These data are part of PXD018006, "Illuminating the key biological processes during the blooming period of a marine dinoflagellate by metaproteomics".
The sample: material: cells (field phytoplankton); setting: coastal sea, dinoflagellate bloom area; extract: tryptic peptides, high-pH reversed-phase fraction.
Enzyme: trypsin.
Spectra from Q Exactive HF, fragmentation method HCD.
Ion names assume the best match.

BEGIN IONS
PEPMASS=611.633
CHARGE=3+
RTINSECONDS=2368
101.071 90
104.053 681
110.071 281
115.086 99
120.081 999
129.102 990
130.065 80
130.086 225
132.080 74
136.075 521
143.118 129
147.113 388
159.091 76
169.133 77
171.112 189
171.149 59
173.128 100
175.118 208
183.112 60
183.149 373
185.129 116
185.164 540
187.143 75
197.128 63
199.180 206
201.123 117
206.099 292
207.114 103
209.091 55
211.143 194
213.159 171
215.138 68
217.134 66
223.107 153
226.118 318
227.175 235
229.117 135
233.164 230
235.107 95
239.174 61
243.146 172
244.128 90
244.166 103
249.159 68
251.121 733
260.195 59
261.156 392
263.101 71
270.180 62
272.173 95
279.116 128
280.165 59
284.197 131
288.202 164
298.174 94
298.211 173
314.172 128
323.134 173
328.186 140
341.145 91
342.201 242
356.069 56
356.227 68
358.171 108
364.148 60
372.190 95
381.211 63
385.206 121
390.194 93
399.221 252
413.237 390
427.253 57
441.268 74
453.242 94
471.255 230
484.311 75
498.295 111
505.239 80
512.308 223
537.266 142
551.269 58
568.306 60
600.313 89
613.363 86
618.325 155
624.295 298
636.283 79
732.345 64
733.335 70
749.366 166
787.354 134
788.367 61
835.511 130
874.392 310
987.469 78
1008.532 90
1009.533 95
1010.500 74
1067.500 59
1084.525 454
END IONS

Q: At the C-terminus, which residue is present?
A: Lysine, written K.

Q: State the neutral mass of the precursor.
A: Multiplying (m/z − 1.00728) by 3 gives a neutral mass of 1831.877 Da.

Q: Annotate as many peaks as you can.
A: y_1 = 147.113, y_2 = 261.156, y_3 = 390.194, y_4 = 537.266, y_5 = 624.295, y_6 = 787.354, y_7 = 874.392, y_8 = 987.469, y_9 = 1084.525, b_2 = 279.116, b_5 = 636.283, b_6 = 749.366, y_1-H2O = 129.102, y_1-NH3 = 130.086, y_2-H2O = 243.146, y_2-NH3 = 244.128, y_3-H2O = 372.190, y_9-NH3 = 1067.500, b_6-NH3 = 732.345, b_8-H2O 2+ = 471.255, a_2 = 251.121, int(PLS-H2O) = 280.165, int(PLS) = 298.174, int(NKI) = 356.227, int(DNK) = 358.171, int(SFE) = 364.148, int(FDNK) = 505.239, M immonium = 104.053, F immonium = 120.081, Y immonium = 136.075

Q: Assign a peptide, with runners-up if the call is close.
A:
1. MFDNKIPLSYSFENK - 99%

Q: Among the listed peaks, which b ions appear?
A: b2, b5 and b6.